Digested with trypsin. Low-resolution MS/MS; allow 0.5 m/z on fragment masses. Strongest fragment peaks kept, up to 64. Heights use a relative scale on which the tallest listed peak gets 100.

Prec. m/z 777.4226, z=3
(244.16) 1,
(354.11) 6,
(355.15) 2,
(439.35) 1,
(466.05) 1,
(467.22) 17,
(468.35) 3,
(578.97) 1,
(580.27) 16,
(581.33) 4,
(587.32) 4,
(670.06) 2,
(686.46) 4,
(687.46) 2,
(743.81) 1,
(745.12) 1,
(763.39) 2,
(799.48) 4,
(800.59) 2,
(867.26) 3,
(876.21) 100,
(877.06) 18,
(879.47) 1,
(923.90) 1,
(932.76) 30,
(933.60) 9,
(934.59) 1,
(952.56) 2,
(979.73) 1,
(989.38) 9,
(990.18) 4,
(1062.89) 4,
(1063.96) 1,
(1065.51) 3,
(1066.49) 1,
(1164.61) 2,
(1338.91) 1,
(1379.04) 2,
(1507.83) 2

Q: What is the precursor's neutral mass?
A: Neutral mass: 2329.246 Da; formula: (m/z − 1.00728) × 3.

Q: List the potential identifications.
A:
- [Carbamyl]-YFILPDSLPLDTLLVDVEPK: 90%

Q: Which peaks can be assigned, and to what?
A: y2+ 244.16, b2+ 354.11, b3+ 467.22, b3+ isotope 468.35, b4+ 580.27, b4+ isotope 581.33, y5+ 587.32, y12++ 670.06, y6+ 686.46, y6+ isotope 687.46, y7+ 799.48, y7+ isotope 800.59, y16++ 876.21, b7+ 879.47, y17++ 932.76, y18++ 989.38, y19++ 1062.89

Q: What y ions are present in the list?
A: y2, y5, y6, y7, y12, y16, y17, y18 and y19.

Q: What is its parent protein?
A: Small nuclear ribonucleoprotein Sm D1 (SNRPD1, P62314, Homo sapiens), residues 67 to 86.